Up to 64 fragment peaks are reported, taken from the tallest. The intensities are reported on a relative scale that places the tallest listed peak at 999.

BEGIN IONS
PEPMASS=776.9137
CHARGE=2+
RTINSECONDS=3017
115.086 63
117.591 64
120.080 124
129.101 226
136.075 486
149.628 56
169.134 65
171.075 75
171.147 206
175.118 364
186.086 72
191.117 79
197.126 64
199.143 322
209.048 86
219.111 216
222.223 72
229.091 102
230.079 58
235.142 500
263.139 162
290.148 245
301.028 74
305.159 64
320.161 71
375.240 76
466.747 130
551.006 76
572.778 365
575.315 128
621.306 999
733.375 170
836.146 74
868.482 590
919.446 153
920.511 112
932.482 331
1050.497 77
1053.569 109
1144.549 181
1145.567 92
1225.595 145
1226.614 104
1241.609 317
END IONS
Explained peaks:
* 171.15 = a2
* 175.12 = y1
* 199.14 = b2
* 290.15 = y2
* 572.78 = y11 2+
* 621.31 = y12 2+
* 733.38 = y7
* 919.45 = y9
* 1144.55 = y11
* 1241.61 = y12
Rank 1: VVLPPQADTAAVTDR (99%)
Mods: none; Formula: C67H113N19O23; Precursor error: -8.3 ppm; Share of listed intensity explained: 41%; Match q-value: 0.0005; Protein match: Probable tRNA sulfurtransferase (thiI, A0A0K2GA22); Taxon: Nitrospira moscoviensis

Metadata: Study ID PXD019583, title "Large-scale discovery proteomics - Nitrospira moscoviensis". Sampled organism(s): Nitrospira moscoviensis. Recorded for this sample: run type: fraction series; strain: M-1; genome: NZ_CP011801.1; material: cells; medium: NOB mineral salts medium with nitrite; setting: membrane bioreactor, steady state; extract: soluble protein fraction, high pH reversed-phase fractionated; fraction: high pH fraction 4. Proteolysis: trypsin. Recorded on Q Exactive.